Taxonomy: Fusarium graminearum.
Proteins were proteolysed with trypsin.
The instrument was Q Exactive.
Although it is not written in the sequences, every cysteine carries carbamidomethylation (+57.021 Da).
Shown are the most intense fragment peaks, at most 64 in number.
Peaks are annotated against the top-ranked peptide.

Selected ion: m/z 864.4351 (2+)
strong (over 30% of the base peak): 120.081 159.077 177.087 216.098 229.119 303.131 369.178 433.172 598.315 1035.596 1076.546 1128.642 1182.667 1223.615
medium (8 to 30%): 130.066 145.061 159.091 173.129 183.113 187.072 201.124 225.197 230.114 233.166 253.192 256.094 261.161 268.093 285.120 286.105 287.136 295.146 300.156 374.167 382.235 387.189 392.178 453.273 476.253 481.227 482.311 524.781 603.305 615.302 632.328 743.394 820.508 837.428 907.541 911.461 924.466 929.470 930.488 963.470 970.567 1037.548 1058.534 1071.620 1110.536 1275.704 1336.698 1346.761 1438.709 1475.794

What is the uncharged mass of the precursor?
(m/z − 1.00728) × 2 = 1726.856 Da.

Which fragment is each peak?
y2 +SA at 177.087; y5 +SGA at 392.178; b2 +ID at 229.119; b3 +A at 300.156; b4 +S at 387.189; b6 +ID at 615.302; b7 +K at 743.394; b8 +W at 929.470; b9 +F at 1076.546; b10 +F at 1223.615; b11 +I at 1336.698; y2-H2O at 159.077; y3-H2O at 230.114; y4-H2O at 287.136; y5-H2O at 374.167; b4-H2O at 369.178; b8-H2O at 911.461; b9-H2O at 1058.534; b10-H2O++ at 603.305; a2 at 201.124; int SG at 145.061; int DA at 187.072; int SGA at 216.098; int FI-CO at 233.166; int FI at 261.161; int FF at 295.146; int SGAS at 303.131; int WFF at 481.227; imm(F) at 120.081; imm(W) at 159.091

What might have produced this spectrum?
* IDASIDKWFFISGASA (very strong, 99%)